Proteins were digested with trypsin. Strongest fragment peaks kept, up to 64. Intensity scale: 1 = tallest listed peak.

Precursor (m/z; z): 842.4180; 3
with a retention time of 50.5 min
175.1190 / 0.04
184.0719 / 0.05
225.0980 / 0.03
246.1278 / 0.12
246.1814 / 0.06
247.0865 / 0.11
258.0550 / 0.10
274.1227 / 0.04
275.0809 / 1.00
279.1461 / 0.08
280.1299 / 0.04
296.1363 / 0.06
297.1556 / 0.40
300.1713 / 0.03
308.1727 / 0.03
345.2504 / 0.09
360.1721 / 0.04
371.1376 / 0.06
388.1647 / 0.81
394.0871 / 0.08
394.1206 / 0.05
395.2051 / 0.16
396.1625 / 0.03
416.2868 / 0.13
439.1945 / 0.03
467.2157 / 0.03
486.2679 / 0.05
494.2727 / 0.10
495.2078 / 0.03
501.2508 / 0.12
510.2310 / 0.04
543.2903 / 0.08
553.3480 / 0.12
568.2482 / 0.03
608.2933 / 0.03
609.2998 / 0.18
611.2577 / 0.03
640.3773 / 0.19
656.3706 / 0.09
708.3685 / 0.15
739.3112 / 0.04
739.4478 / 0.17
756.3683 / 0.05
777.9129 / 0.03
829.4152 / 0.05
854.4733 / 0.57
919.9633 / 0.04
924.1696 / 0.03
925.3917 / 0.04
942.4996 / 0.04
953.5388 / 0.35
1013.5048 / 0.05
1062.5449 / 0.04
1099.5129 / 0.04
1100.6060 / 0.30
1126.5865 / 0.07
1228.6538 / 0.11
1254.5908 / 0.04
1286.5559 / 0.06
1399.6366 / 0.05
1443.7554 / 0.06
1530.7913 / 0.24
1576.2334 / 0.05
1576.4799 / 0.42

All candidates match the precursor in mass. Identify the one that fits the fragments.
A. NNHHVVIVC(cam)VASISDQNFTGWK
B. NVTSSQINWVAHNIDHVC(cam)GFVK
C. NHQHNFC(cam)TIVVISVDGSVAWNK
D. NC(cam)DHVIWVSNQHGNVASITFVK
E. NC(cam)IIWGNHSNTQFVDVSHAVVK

It's E: NC(cam)IIWGNHSNTQFVDVSHAVVK.

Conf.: very strong
Identified fragments: 246.1814: y2 | 345.2504: y3 | 416.2868: y4 | 553.3480: y5 | 640.3773: y6 | 739.4478: y7 | 854.4733: y8 | 953.5388: y9 | 1100.6060: y10 | 1228.6538: y11 | 1443.7554: y13 | 1530.7913: y14 | 919.9633: y17^2 | 275.0809: b2 | 388.1647: b3 | 501.2508: b4 | 258.0550: b2-NH3 | 371.1376: b3-NH3 | 247.0865: a2 | 360.1721: a3 | 225.0980: internal HS | 246.1278: internal C(cam)I-CO | 274.1227: internal C(cam)I | 296.1363: internal SHA | 300.1713: internal IW | 308.1727: internal HAV | 395.2051: internal VSHA | 396.1625: internal GNHS | 439.1945: internal DVSH | 495.2078: internal WGNH